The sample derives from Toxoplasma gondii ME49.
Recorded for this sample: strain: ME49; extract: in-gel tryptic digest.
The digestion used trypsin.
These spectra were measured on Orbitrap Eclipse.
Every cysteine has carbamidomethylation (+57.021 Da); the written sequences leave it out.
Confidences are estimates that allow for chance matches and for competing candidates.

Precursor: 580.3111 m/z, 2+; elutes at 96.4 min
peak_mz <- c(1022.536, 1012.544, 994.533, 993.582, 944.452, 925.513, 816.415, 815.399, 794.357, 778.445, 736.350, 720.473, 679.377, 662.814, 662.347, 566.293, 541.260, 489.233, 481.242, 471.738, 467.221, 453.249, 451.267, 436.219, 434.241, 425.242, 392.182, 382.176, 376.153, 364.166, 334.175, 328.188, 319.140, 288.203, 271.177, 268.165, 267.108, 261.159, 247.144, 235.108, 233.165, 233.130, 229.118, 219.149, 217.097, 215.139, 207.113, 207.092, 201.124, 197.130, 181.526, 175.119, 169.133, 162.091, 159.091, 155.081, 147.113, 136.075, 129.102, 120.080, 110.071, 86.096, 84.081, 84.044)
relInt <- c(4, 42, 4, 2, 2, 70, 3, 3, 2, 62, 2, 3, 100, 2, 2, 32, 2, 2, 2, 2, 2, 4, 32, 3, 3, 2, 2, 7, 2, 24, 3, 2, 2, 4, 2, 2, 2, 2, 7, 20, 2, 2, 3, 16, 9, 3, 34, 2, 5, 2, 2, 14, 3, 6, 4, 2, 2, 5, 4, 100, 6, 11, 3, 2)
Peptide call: FSFVLDYLR
Conf.: near certain
Molecular formula: C57H82N12O14 | Monoisotopic mass: 1158.6073 Da | Precursor error: +0.3 ppm | Share of listed intensity explained: 88% | Protein match: Zinc finger (CCCH type) motif-containing protein (TGME49_202900, S8F973) | Residues: 195-203
Peak assignments: 175.119 -> y1, 288.203 -> y2, 451.267 -> y3, 566.293 -> y4, 679.377 -> y5, 778.445 -> y6, 925.513 -> y7, 1012.544 -> y8, 235.108 -> b2, 382.176 -> b3, 481.242 -> b4, 271.177 -> y2-NH3, 434.241 -> y3-NH3, 662.347 -> y5-NH3, 994.533 -> y8-H2O, 217.097 -> b2-H2O, 364.166 -> b3-H2O, 207.113 -> a2, 453.249 -> a4, 201.124 -> int LD-CO, 219.149 -> int FV-CO, 229.118 -> int LD, 247.144 -> int FV, 328.188 -> int VLD, 334.175 -> int SFV, 392.182 -> int LDY, 86.096 -> immonium L/I, 120.080 -> immonium F, 136.075 -> immonium Y